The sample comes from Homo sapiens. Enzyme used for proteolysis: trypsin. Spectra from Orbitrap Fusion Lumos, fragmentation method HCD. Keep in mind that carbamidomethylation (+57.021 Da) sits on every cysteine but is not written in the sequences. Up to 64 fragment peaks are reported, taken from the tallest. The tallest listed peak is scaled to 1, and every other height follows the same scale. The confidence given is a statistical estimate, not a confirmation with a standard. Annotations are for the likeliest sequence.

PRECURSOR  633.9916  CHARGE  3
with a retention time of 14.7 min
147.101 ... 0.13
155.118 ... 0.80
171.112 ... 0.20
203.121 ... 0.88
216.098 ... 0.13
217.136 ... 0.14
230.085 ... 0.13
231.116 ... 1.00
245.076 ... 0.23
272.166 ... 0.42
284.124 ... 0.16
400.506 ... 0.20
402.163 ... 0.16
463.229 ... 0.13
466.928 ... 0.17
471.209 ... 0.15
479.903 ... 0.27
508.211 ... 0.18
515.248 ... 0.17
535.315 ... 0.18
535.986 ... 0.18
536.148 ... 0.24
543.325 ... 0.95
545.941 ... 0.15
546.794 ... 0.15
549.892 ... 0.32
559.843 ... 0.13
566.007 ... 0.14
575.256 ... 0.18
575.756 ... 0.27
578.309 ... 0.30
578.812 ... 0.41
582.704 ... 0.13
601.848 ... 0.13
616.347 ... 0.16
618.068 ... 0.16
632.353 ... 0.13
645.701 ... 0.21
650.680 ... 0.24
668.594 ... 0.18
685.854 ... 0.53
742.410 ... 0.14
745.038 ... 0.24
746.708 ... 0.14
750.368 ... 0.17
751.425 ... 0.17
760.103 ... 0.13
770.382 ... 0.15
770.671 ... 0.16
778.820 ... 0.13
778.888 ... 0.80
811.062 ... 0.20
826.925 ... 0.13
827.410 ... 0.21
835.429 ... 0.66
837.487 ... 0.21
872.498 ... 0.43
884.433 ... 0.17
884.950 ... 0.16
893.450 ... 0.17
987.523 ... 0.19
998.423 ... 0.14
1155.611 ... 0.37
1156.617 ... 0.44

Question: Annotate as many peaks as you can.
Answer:
* 171.112 = int LG
* 203.121 = a2
* 216.098 = int TN
* 231.116 = b2
* 272.166 = y5^2+
* 284.124 = int PAD
* 402.163 = int GETN
* 543.325 = y5
* 578.309 = y10^2+
* 578.812 = y10^2+ M+1
* 685.854 = y12^2+
* 778.888 = y14^2+
* 835.429 = y15^2+
* 872.498 = y7
* 987.523 = y8
* 1155.611 = y10
* 1156.617 = y10 M+1

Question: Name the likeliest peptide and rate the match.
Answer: VMLGETNPADSK(+114.04)PGTIR, 0.99

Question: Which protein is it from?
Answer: Putative nucleoside diphosphate kinase (NME2P1, O60361), residues 74 to 90; the same sequence is also encoded elsewhere (other genes: 2).